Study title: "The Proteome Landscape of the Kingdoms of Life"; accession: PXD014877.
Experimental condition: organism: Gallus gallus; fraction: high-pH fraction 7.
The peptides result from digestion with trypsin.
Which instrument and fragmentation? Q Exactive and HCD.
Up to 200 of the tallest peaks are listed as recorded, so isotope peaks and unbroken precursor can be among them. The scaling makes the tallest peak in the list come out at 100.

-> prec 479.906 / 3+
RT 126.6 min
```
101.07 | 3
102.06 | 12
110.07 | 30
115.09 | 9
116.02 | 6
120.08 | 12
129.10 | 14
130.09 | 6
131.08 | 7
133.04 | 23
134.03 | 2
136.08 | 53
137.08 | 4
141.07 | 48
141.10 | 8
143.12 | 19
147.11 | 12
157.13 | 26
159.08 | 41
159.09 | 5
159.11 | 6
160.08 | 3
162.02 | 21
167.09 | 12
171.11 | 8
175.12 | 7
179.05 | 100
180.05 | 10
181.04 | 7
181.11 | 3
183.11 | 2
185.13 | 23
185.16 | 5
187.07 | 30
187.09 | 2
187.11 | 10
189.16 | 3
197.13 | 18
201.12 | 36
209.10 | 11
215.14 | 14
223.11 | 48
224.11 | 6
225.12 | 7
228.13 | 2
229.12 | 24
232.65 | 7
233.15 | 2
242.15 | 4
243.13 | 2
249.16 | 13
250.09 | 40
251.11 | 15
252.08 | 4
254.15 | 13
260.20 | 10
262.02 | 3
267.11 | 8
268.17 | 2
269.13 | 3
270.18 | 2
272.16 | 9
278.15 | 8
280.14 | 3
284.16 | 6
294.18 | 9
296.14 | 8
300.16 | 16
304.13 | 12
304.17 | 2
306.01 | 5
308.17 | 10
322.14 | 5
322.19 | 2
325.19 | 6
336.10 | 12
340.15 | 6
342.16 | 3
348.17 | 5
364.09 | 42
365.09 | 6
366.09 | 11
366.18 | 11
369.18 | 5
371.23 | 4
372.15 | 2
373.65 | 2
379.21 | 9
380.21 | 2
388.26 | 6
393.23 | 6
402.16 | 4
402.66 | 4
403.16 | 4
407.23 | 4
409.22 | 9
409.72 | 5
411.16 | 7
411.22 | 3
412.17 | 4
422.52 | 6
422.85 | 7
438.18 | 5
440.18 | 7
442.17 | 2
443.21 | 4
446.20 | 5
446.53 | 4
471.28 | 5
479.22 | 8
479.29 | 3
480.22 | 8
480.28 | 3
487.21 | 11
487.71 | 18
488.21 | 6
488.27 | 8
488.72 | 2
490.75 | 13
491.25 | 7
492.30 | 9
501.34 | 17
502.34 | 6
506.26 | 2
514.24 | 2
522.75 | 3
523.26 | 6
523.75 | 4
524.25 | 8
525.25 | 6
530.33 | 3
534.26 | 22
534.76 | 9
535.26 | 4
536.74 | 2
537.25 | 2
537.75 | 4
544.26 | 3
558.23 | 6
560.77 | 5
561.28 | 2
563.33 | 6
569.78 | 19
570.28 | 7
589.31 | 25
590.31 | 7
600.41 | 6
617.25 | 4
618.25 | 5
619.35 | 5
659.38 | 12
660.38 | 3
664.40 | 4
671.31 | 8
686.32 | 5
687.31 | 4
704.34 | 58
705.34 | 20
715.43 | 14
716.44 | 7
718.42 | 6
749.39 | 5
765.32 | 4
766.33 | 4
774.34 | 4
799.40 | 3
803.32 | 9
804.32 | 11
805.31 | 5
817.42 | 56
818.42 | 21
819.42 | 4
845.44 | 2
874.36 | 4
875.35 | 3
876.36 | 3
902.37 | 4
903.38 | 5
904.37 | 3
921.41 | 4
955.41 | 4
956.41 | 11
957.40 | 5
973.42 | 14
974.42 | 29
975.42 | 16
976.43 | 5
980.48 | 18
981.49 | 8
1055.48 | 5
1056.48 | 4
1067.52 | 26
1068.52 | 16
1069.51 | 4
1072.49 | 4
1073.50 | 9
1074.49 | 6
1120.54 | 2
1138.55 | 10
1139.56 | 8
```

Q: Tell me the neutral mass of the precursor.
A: Using (m/z − 1.00728) × 3, the mass is 1436.696 Da.

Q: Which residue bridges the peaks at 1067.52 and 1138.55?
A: They sit 71.03 apart, and that matches alanine (A) (residue mass 71.04).

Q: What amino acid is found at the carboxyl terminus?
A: Lysine, symbol K.

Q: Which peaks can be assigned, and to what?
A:
| m/z | ion |
|---|---|
| 147.11 | y1 |
| 294.18 | y2 |
| 488.27 | y3 |
| 589.31 | y4 |
| 704.34 | y5 |
| 817.42 | y6 |
| 409.22 | y6²⁺ |
| 980.48 | y7 |
| 490.75 | y7²⁺ |
| 1067.52 | y8 |
| 534.26 | y8²⁺ |
| 1138.55 | y9 |
| 569.78 | y9²⁺ |
| 187.07 | b2 |
| 300.16 | b3 |
| 129.10 | y1-H2O |
| 130.09 | y1-NH3 |
| 686.32 | y5-H2O |
| 687.31 | y5-NH3 |
| 1120.54 | y9-H2O |
| 560.77 | y9-H2O²⁺ |
| 159.08 | a2 |
| 272.16 | a3 |
| 304.13 | internal ASY-H2O |
| 322.14 | internal ASY |
| 411.16 | internal DTH[Carbamidomethyl] |
| 443.21 | internal TH[Carbamidomethyl]F |
| 479.22 | internal SYID |
| 524.25 | internal IDTH[Carbamidomethyl] |
| 558.23 | internal DTH[Carbamidomethyl]F |
| 110.07 | H immonium |
| 120.08 | F immonium |
| 136.08 | Y immonium |
| 137.08 | Y immonium iso1 |
| 160.08 | a2 iso1 |
| 409.72 | y6²⁺ iso1 |
| 412.17 | internal DTH[Carbamidomethyl] iso1 |
| 491.25 | y7²⁺ iso1 |
| 525.25 | internal IDTH[Carbamidomethyl] iso1 |
| 534.76 | y8²⁺ iso1 |
| 535.26 | y8²⁺ iso2 |
| 561.28 | y9-H2O²⁺ iso1 |
| 570.28 | y9²⁺ iso1 |
| 590.31 | y4 iso1 |
| 705.34 | y5 iso1 |
| 818.42 | y6 iso1 |
| 819.42 | y6 iso2 |
| 981.49 | y7 iso1 |
| 1068.52 | y8 iso1 |
| 1139.56 | y9 iso1 |

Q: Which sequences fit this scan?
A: ADLASYIDTH[Carbamidomethyl]FK (prob. 0.90)

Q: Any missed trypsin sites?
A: No.

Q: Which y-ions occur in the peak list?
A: y1, y2, y3, y4, y5, y6, y7, y8 and y9.